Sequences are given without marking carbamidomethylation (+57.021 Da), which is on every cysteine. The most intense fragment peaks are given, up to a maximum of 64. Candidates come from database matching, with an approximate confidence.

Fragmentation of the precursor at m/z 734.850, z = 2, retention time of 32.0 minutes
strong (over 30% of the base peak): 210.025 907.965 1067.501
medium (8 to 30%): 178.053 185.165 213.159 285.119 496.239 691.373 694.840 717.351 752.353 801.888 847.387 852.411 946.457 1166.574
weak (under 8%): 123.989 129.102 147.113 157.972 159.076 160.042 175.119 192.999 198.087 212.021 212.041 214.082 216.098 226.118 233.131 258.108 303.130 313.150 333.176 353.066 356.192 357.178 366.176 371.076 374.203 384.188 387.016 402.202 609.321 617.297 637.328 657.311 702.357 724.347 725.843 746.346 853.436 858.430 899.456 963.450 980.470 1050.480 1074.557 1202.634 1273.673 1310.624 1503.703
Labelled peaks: 147.113 = y1; 333.176 = y3; 496.239 = y4; 609.321 = y5; 724.347 = y6; 852.411 = y7; 980.470 = y8; 1067.501 = y9; 1166.574 = y10; 1310.624 = y12; 159.076 = b2; 216.098 = b3; 303.130 = b4; 402.202 = b5; 129.102 = y1-H2O; 963.450 = y8-NH3; 1050.480 = y9-NH3; 198.087 = b3-H2O; 285.119 = b4-H2O; 384.188 = b5-H2O; 374.203 = a5; 725.843 = p-H2O²⁺; 357.178 = int. QDI
Possible sequences:
1. ASGSVSQQDIYGEK - 99%
Calculated monoisotopic mass: 1467.6842 Da
Matched intensity: 27%
Bonds covered: 11 of 13
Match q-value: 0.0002
From protein: Zinc finger protein 555 (ZNF555, Q8NEP9)
Taxon: Homo sapiens
Observed mass: 1467.685 Da
Residues the ladder does not order: A1-S2, G12-E13

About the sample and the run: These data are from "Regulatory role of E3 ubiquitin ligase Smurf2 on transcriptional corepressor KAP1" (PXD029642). The sample was sourced from Homo sapiens. Sample details: strain: HEK293T; material: cells; genotype: FLAG-KAP1 overexpression. The peptides come from proteins digested with trypsin. Setup: Q Exactive, HCD.